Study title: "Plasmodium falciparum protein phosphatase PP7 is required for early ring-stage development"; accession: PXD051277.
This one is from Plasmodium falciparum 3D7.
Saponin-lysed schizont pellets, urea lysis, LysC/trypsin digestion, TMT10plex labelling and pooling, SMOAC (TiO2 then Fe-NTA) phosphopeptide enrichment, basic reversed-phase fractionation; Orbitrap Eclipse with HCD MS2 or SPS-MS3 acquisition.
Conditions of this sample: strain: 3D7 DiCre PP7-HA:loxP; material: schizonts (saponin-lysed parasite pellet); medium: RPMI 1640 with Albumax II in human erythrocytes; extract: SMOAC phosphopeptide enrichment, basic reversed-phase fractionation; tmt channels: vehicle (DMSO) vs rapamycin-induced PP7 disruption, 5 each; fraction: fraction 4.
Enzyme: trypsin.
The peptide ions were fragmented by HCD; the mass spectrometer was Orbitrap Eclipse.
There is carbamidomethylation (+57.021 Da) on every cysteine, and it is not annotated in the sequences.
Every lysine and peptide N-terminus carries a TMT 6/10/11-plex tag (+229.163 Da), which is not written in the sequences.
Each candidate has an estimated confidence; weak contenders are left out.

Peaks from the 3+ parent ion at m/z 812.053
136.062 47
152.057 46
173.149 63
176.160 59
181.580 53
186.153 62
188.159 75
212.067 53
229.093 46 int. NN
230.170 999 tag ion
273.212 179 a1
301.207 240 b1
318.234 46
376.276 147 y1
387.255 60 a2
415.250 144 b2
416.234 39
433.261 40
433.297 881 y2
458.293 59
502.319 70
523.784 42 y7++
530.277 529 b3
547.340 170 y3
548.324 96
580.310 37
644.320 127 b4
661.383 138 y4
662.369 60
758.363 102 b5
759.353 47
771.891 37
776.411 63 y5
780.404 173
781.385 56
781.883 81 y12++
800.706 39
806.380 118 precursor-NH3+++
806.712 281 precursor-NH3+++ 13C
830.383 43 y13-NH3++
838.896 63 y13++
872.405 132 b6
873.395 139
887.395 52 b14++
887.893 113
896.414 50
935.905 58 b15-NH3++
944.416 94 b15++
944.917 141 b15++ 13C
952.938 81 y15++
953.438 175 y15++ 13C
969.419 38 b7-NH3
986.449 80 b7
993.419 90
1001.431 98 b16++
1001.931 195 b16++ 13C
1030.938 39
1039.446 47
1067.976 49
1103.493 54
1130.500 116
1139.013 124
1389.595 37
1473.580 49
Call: ANDNNNNSSNNNRN[Deamidated]NNGK - 0.50; alternatively ANDNNNNSSNNNRNNN[Deamidated]GK - 0.40
Too few site-determining ions to place the modification firmly.
Organism: Plasmodium falciparum